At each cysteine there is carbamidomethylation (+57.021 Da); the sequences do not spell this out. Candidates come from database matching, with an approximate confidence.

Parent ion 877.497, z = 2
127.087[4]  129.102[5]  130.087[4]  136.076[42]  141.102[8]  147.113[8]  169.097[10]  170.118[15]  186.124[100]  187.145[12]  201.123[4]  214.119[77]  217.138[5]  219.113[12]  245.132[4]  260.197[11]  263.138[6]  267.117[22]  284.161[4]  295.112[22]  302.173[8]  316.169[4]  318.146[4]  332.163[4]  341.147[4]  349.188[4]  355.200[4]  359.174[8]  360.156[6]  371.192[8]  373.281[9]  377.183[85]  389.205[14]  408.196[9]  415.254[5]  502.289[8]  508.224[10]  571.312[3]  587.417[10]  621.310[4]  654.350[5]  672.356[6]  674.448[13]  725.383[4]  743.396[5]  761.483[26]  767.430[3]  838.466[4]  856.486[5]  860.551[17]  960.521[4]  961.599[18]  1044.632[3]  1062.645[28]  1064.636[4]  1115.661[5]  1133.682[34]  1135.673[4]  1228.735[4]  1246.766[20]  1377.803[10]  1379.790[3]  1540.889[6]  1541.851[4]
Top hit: NVYMLATTVSSK(+86.04)ILK, probability 90%
Modified residues: hydroxyisobutyrylation on K12 | Chemical formula: C79H136N18O24S | Share of listed intensity explained: 83% | Bonds covered: 13 of 14 | Protein's organism: Mus musculus | Stretches of unproven order: N1-V2
Fragment ions:
127.087[4][unknown]  129.102[5][y1-H2O]  130.087[4][y1-NH3]  136.076[42][imm(Y)]  141.102[8][unknown]  147.113[8][y1]  169.097[10][unknown]  170.118[15][unknown]  186.124[100][a2]  187.145[12][unknown]  201.123[4][int. TV]  214.119[77][b2]  217.138[5][int. ML-CO]  219.113[12][unknown]  245.132[4][int. ML]  260.197[11][y2]  263.138[6][int. VY]  267.117[22][int. YM-CO]  284.161[4][int. SK(+86.04)-H2O]  295.112[22][int. YM]  302.173[8][int. SK(+86.04)]  316.169[4][int. MLA]  318.146[4][unknown]  332.163[4][unknown]  341.147[4][unknown]  349.188[4][a3]  355.200[4][unknown]  359.174[8][b3-H2O]  360.156[6][b3-NH3]  371.192[8][int. SSK(+86.04)-H2O]  373.281[9][y3]  377.183[85][b3]  389.205[14][int. SSK(+86.04)]  408.196[9][int. YML]  415.254[5][int. SK(+86.04)I]  502.289[8][int. SSK(+86.04)I]  508.224[10][b4]  571.312[3][unknown]  587.417[10][y4]  621.310[4][b5]  654.350[5][unknown]  672.356[6][unknown]  674.448[13][y5]  725.383[4][unknown]  743.396[5][unknown]  761.483[26][y6]  767.430[3][unknown]  838.466[4][unknown]  856.486[5][unknown]  860.551[17][y7]  960.521[4][unknown]  961.599[18][y8]  1044.632[3][y9-H2O]  1062.645[28][y9]  1064.636[4][unknown]  1115.661[5][y10-H2O]  1133.682[34][y10]  1135.673[4][unknown]  1228.735[4][unknown]  1246.766[20][y11]  1377.803[10][y12]  1379.790[3][unknown]  1540.889[6][unknown]  1541.851[4][unknown]

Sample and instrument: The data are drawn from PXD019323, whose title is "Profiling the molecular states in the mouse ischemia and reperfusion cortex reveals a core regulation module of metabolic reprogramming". Sample species: Mus musculus. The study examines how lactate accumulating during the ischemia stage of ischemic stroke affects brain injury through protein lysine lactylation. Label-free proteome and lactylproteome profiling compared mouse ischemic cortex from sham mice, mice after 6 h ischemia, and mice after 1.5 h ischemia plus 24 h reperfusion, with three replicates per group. Proteolysis was carried out with trypsin. Instrument: Q Exactive Plus (fragmentation by HCD).